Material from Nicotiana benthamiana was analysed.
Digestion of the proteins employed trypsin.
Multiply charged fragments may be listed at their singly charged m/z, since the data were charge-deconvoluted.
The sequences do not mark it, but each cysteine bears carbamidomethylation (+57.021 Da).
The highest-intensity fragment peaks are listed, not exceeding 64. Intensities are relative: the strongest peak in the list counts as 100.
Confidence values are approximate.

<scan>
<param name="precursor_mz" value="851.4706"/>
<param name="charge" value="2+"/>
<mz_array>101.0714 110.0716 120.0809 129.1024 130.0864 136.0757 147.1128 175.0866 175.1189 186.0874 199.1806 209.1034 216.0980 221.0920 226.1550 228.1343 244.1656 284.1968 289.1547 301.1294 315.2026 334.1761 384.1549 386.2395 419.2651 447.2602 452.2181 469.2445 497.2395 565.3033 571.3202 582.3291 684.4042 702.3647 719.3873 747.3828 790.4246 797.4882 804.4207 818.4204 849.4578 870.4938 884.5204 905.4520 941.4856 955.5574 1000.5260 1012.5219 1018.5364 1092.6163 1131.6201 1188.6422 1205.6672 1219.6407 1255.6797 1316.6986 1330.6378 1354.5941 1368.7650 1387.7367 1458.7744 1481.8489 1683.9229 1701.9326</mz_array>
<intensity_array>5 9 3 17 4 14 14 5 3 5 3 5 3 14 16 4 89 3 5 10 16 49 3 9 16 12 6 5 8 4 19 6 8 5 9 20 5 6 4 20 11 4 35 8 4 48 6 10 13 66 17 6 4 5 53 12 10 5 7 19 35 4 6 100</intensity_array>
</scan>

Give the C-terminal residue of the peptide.
That is lysine (K).

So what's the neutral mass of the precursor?
Result 1700.927 Da; calc: (m/z − 1.00728) × 2.

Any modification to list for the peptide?
Nope.

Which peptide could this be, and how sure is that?
YGLIYHASLIGQAAPK
Confidence: firm, 99%

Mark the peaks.
immonium Q (101.0714), immonium H (110.0716), y1-H2O (129.1024), y1-NH3 (130.0864), immonium Y (136.0757), y1 (147.1128), GQ internal (186.0874), HA internal (209.1034), b2 (221.0920), y2-H2O (226.1550), y2 (244.1656), GLI internal (284.1968), YH internal (301.1294), y3 (315.2026), b3 (334.1761), y4 (386.2395), a4 (419.2651), b4 (447.2602), y6 (571.3202), y7 (684.4042), a6 (719.3873), b6 (747.3828), a7 (790.4246), y8 (797.4882), b7 (818.4204), y9 (884.5204), b8 (905.4520), y10 (955.5574), b9-H2O (1000.5260), b9 (1018.5364), y11 (1092.6163), b10 (1131.6201), b11 (1188.6422), y12 (1255.6797), b12 (1316.6986), y13 (1368.7650), b13 (1387.7367), b14 (1458.7744), y14 (1481.8489), precursor (1701.9326)

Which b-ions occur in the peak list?
b2, b3, b4, b6, b7, b8, b9, b10, b11, b12, b13 and b14.

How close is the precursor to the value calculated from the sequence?
theoretical_mz=851.4698; error=+1.0 ppm.

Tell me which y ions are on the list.
y1, y2, y3, y4, y6, y7, y8, y9, y10, y11, y12, y13 and y14.